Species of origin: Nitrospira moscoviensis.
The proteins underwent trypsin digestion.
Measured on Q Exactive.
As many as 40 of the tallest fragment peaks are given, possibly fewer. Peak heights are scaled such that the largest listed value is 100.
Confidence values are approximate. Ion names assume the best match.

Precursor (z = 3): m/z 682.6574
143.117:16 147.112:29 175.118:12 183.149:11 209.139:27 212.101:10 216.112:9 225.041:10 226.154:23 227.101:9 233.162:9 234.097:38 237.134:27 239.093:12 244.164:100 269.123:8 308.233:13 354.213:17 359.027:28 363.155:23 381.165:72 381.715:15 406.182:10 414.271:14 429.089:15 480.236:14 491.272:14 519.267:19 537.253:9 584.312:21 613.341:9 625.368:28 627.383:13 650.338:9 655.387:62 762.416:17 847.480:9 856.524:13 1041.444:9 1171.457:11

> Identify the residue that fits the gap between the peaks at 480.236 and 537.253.
A residue mass of 57.021, that of glycine (G), matches the observed gap of 57.017.

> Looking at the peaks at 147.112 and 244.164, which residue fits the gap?
Subtraction gives 97.052, which matches the residue mass of proline (P) (97.053).

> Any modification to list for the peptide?
Yes. Modification entry: carbamidomethylation on C7.

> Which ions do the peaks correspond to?
y1 +K: 147.112
y2 +P: 244.164
y6: 625.368
y7 +H: 762.416
y7^2: 381.715
b3 +GWH: 381.165
b4 +V: 480.236
b5 +G: 537.253
b6 +I: 650.338
b10: 1171.457
y2-H2O: 226.154
b3-H2O: 363.155
a2: 216.112
int HV-CO: 209.139
int PN: 212.101
int HV: 237.134
int GPN: 269.123
int HGPN: 406.182

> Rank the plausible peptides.
  GWHVGIC[Carbamidomethyl]DMDIHGPNIPK | 99%

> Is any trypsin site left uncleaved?
Zero missed sites.